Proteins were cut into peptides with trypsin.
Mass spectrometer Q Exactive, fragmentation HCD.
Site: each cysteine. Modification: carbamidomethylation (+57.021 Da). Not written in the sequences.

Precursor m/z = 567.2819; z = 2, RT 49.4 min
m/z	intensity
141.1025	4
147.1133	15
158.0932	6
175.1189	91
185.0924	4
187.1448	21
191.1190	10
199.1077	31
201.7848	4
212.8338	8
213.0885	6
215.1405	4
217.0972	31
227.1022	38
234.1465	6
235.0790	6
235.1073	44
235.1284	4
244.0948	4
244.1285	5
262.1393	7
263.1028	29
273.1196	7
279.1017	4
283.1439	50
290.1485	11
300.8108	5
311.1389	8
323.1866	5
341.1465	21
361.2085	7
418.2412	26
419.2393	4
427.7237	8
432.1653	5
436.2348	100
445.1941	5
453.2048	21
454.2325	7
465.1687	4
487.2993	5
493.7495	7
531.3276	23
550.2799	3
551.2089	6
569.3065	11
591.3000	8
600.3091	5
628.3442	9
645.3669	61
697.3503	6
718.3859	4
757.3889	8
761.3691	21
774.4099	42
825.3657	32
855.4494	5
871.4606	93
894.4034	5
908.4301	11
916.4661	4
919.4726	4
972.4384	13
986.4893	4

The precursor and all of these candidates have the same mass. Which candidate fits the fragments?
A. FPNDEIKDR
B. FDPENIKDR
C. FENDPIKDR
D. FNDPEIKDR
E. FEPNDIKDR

Option B: FDPENIKDR.

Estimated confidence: 99%
Peak identities:
y1 +R	175.1189
y2 +D	290.1485
y3 +K	418.2412
y4 +I	531.3276
y5 +N	645.3669
y5(2+)	323.1866
y6 +E	774.4099
y7 +P	871.4606
y7(2+)	436.2348
y8 +D	986.4893
y8(2+)	493.7495
b2 +FD	263.1028
y1-NH3	158.0932
y2-NH3	273.1196
y5-NH3	628.3442
y6-NH3	757.3889
y7-NH3(2+)	427.7237
a2	235.1073
DP-CO internal	185.0924
PE-CO internal	199.1077
DP internal	213.0885
PE internal	227.1022
EN internal	244.0948
KD internal	244.1285
PEN internal	341.1465
PENI internal	454.2325
PENIKD internal	697.3503
Probable second peptide in the scan: YFSM[Oxidation]TEVDK [z=2] - y1 147.1133, y2 262.1393, b2 311.1389, y3 361.2085, y5 591.3000, y7 825.3657, y8 972.4384